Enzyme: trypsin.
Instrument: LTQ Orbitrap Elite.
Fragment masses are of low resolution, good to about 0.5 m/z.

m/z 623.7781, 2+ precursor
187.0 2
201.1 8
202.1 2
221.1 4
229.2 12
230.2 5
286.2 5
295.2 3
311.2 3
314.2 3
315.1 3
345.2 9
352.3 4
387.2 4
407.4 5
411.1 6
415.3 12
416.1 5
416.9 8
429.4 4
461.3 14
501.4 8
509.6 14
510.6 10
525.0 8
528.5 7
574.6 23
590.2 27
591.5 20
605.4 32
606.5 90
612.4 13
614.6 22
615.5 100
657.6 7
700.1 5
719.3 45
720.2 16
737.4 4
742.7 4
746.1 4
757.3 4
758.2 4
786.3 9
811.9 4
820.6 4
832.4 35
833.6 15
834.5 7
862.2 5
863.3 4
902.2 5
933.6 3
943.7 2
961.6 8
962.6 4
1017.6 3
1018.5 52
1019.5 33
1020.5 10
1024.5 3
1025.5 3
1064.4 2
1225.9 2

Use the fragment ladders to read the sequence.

In neutral form, the 2+ precursor at m/z 623.7781 has a mass of 1245.542 Da.

y series, read from the C-terminus, beginning at water plus a proton (19.018):
y ion 314.2: +295.2 = an unresolved gap
y ion 461.3: +147.1 = tentatively F, or M(+15.99)
y ion 590.2: +128.9 = E
y ion 719.3: +129.1 = E
y ion 832.4: +113.1 = L/I
y ion 961.6: +129.2 = E
y ion 1018.5: +56.9 = G
Gap from the last y ion to MH+: 228.0 = perhaps D + L/I, or E + V, or M + P, or N + N (order unknown)

The b series goes from the N-terminus, and its starting value is a proton (1.007):
b2 229.2: +228.2 = perhaps D + L/I, or E + V, or M + P, or N + N (order unknown)
b3 286.2: +57.0 = G
b4 415.3: +129.1 = E
b ion 786.3: +371.0 = an unresolved gap
Last b ion to MH+ minus water: 442.2 = an unresolved gap

So far the sequence reads [228.2 Da]GELEE[147.1 Da][295.2 Da], with masses in place of the unread parts. I and L are not distinguished.

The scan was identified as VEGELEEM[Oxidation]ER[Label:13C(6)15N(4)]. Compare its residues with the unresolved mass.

228.2: VE, 228.111 by calculation
147.1: M[Oxidation], 147.035 by calculation
295.2: ER[Label:13C(6)15N(4)], 295.152 by calculation
Its calculated mass is 1245.542 Da, and the precursor gives 1245.542.

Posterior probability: 0.99
Fragment assignments: {"201.1": "a2", "229.2": "b2", "286.2": "b3", "314.2": "y2", "387.2": "a4", "415.3": "b4", "416.9": "y6++", "461.3": "y3", "509.6": "y8++", "574.6": "y9++", "590.2": "y4", "614.6": "parent-H2O++", "719.3": "y5", "720.2": "y5 13C", "786.3": "b7", "832.4": "y6", "833.6": "y6 13C", "961.6": "y7", "962.6": "y7 13C", "1018.5": "y8", "1019.5": "y8 13C"}